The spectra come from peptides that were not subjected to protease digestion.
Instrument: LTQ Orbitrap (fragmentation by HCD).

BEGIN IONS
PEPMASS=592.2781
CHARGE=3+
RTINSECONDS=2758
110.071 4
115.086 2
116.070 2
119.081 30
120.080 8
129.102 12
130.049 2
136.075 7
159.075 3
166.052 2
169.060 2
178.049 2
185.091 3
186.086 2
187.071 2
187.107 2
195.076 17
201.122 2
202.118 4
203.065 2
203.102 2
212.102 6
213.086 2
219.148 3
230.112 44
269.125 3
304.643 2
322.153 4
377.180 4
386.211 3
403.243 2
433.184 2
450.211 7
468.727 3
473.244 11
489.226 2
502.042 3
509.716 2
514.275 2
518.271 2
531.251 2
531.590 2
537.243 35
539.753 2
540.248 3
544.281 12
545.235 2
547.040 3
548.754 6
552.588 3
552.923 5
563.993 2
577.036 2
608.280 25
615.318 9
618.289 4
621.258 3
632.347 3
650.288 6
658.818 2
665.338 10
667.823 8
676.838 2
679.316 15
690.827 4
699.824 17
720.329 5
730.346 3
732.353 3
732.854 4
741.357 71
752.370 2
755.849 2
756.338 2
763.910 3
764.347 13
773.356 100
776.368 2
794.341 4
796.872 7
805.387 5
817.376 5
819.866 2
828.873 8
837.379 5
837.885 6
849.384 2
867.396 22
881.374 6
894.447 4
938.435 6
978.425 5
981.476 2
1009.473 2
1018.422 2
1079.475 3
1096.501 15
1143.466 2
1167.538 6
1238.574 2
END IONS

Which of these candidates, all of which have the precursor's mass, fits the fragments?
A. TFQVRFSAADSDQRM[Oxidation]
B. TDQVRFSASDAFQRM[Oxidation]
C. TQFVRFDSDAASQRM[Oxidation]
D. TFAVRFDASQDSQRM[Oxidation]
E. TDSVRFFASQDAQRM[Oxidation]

C
Totals of matched b and y ions: 10 for A, 5 for B, 25 for C, 8 for D and 6 for E.

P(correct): 99%
Labelled peaks: y13 2+ (773.356), y13-CH4SO 2+ (741.357), b2 (230.112), y4 (537.243), y5 (608.280), y12 2+ (699.824), y6 (679.316), b9 (1096.501), y13-H2O 2+ (764.347), y5-CH4SO (544.281), y4-CH4SO (473.244), b5-NH3 (615.318), y14-NH3 2+ (828.873), y12-CH4SO 2+ (667.823), immonium F (120.080), b14-NH3 2+ (796.872), y3 (450.211), b2-H2O (212.102), y8 (881.374), b9 2+ (548.754), y11 2+ (650.288), y14 2+ iso1 (837.885), b10 (1167.538), b14 2+ (805.387), y14 2+ (837.379), y8-CH4SO (817.376), b7 (894.447), b3 (377.180), a2 (202.118), y7 (794.341), y2 (322.153), y11-CH4SO 2+ (618.289), y3-CH4SO (386.211), b5 (632.347), y4 2+ (269.125), b9-NH3 (1079.475), int AS (159.075), y7-CH4SO (730.346), b8 (981.476), b9-H2O 2+ (539.753), y5 2+ (304.643), int FVR (403.243), b2-NH3 (213.086), y1 (166.052), int DA (187.071), int VRFD (518.271), y3-NH3 (433.184), int DS (203.065), y10 (1143.466), b11 (1238.574)